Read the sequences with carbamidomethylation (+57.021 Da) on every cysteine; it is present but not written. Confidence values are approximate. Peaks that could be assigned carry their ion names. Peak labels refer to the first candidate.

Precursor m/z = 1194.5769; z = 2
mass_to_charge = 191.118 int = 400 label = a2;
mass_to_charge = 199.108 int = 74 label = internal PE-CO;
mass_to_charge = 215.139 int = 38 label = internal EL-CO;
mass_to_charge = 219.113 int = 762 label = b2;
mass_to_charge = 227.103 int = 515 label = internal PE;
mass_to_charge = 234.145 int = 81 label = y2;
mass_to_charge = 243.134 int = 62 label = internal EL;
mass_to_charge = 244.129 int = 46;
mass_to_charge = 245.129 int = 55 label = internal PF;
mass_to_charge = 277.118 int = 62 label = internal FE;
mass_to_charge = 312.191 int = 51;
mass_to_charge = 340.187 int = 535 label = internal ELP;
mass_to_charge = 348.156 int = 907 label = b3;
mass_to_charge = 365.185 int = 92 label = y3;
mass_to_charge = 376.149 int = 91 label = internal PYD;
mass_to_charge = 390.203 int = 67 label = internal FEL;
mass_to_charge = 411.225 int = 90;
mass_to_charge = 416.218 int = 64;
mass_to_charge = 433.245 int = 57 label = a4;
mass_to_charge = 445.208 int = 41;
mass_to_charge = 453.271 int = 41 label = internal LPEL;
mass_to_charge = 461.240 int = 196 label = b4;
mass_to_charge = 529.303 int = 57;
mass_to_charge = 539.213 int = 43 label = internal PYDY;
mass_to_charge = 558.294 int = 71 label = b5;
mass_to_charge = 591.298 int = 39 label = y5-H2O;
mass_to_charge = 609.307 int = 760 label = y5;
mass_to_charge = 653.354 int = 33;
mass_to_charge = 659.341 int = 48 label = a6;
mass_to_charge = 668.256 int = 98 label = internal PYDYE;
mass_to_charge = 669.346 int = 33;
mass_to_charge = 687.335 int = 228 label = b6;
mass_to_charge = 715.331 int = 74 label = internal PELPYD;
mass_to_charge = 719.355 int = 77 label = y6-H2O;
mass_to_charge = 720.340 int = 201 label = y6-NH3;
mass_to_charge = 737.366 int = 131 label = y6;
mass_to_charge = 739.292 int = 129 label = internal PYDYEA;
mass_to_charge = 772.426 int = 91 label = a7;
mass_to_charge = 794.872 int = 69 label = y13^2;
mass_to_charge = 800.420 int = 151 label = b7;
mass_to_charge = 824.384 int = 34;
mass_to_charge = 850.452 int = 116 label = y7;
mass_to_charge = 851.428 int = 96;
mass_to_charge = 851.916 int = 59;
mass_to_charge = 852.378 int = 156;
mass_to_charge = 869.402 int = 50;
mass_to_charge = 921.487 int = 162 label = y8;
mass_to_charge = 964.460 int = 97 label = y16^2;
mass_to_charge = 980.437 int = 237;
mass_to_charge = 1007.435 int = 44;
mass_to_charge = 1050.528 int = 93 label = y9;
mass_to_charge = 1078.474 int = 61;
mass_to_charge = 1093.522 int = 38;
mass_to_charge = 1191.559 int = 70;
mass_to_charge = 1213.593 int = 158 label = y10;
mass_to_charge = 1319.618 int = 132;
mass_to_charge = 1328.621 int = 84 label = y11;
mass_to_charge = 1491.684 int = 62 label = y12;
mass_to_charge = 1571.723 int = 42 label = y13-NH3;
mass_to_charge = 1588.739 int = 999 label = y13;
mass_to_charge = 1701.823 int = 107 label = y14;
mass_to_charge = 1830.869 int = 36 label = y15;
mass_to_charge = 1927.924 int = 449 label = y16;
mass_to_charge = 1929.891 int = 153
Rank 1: AFELPELPYDYEALQPFMSK
Assignment confidence: confident
PTMs: none
Theoretical neutral mass: 2387.1395 Da
Precursor error: -0.1 ppm
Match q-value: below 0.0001
Observed mass: 2387.139 Da
Residues whose order the peaks leave open: A1-F2, P16-F17, S19-K20

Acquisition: Enzymatic digestion was performed using trypsin. MS used: Q Exactive.